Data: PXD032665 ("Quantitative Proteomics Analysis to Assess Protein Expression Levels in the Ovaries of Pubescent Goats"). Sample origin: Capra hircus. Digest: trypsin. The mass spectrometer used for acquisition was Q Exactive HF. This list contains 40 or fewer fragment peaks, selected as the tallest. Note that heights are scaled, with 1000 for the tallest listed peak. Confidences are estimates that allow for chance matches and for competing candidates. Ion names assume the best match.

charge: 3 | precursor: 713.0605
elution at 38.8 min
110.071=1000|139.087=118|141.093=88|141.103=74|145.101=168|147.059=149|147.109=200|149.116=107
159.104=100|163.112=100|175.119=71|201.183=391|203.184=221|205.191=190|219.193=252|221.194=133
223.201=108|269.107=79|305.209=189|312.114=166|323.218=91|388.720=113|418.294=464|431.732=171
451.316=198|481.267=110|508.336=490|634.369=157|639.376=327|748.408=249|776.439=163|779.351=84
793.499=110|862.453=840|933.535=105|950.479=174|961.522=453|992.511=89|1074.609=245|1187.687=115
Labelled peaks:
451.32,y1
508.34,y2
639.38,y3
776.44,y4
388.72,y4++
950.48,y5
418.29,b1
634.37,b3
748.41,b4
862.45,b5
961.52,b6
1074.61,b7
1187.69,b8
269.11,internal HM
110.07,H immonium
305.21,cleaved tag
Top hit: [iTRAQ8plex]-ISENNVIIC[Propionamide]HMGK[iTRAQ8plex]
Chance of being right: 90%
Modified residues: an iTRAQ 8-plex tag on the N-terminus, propionamide on C9 and an iTRAQ 8-plex tag on K13
Chemical formula: C78[13C]14H157N25[15N]2O26S2
Calculated mass: 2136.1645 Da
Protein's organism: Capra hircus
Neutral mass: 2136.160 Da
Residues whose order the peaks leave open: S2-E3